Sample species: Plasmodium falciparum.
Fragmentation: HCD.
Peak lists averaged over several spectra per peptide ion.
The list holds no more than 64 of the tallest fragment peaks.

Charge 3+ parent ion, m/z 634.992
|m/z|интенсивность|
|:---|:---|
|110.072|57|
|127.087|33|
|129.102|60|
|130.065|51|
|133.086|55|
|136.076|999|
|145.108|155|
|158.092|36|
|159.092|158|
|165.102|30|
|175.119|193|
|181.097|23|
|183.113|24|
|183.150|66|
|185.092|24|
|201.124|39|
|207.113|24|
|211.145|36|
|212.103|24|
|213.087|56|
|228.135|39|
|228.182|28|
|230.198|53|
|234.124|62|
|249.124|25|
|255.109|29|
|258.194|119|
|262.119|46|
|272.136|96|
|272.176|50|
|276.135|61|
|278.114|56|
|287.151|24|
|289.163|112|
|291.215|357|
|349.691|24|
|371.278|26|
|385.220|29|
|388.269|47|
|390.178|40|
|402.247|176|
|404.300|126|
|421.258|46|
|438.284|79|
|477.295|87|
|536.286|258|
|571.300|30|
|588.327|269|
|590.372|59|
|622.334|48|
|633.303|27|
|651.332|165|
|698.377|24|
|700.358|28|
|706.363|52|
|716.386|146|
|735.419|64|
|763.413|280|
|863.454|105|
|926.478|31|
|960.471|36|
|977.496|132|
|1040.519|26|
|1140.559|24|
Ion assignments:
Imm-Y 136.076
b5 763.413
y4 588.327
b3 536.286
y1 175.119
y3 402.247
Imm-W 159.092
cleaved tag 145.108
y5 716.386
y7 977.496
b1 258.194
y2 289.163
y6 863.454
y2-NH3 272.136
a5 735.419
int. NF-CO 234.124
int. FQ 276.135
int. YN 278.114
a1 230.198
int. NF 262.119
b2 421.258
int. NFQ 390.178
int. NL 228.135
y7-NH3 960.471
y1-NH3 158.092
b6 926.478
y4-NH3 571.300
y3-NH3 385.220
b4-NH3 633.303
b7 1040.519
y8 1140.559
Sequences that fit: {"(+144.10)-IYDNLYNFQWINR": "99%"}
Mods: an iTRAQ 4-plex tag on the N-terminus
Elemental formula: C87[13C]3H127N22[15N]O23
Residues whose order the peaks leave open: N4-L5